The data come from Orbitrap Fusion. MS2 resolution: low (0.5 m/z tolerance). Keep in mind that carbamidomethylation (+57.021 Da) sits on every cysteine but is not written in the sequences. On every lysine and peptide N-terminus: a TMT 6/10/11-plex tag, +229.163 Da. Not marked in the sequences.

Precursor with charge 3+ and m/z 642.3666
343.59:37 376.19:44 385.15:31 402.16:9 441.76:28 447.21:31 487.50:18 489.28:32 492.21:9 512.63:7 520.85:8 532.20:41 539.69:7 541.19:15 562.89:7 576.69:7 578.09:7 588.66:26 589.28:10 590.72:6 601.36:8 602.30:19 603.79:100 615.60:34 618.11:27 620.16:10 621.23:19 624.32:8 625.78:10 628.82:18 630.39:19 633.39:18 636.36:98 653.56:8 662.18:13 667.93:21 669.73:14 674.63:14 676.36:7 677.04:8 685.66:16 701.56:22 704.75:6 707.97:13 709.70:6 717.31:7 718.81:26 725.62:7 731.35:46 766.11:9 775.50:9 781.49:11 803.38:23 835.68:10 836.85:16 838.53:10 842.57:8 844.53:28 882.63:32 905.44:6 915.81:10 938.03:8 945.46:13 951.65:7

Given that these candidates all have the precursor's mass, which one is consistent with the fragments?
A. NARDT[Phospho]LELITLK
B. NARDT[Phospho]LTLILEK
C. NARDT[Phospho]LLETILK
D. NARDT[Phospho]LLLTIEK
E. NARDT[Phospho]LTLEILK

E fits best.

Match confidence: probable, 95%
Peaks accounted for:
343.59  b(4)++
376.19  y(1)
385.15  b(5)-H3PO4++
441.76  b(6)-H3PO4++
489.28  y(2)
492.21  b(7)-H3PO4++
532.20  b(7)-H2O++
541.19  b(7)++
602.30  y(3)
628.82  y(9)-H3PO4++
636.36  precursor-H2O+++
662.18  b(9)++
718.81  b(10)++
731.35  y(4)
775.50  b(11)++
844.53  y(5)
945.46  y(6)